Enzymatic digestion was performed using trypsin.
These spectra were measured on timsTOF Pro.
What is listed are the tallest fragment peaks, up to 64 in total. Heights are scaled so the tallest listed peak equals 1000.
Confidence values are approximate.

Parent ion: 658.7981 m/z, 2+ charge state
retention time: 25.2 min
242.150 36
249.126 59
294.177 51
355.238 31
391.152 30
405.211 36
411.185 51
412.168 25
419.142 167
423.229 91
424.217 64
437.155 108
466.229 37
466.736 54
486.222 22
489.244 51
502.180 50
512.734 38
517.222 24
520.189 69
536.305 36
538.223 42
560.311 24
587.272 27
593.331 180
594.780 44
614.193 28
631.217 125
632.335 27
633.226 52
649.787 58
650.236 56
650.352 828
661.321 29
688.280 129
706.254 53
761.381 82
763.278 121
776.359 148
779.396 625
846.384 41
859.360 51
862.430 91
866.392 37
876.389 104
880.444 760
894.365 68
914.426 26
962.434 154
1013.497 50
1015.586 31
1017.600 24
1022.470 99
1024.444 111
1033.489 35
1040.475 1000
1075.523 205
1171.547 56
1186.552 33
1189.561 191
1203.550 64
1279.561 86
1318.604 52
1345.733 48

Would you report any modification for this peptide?
Yes, carbamidomethylation on C3.

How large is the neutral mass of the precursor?
1315.582 Da = 2 × (m/z − 1.00728).

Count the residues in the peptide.
11 residues.

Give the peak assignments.
249.126 [a2] | 294.177 [y2] | 405.211 [y3-H2O] | 419.142 [b3-H2O] | 423.229 [y3] | 437.155 [b3] | 520.189 [b4-H2O] | 536.305 [y4] | 593.331 [y5] | 632.335 [y6-H2O] | 649.787 [precursor-H2O²⁺] | 650.352 [y6] | 706.254 [b6-H2O] | 761.381 [y7-H2O] | 763.278 [b7-H2O] | 779.396 [y7] | 862.430 [y8-H2O] | 880.444 [y8] | 894.365 [b8] | 1022.470 [y9-H2O] | 1040.475 [y9]

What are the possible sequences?
EFC(cam)TEGGIEFK
Confidence in the match: confident

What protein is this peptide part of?
Secreted protein (L917_01272, W2M053), residues 269 to 279 (shared; other genes: 4).

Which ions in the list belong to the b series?
b3 and b8.

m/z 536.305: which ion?
m/z 536.305 is identified as y4, representing the last 4 residues (IEFK), charge 1+.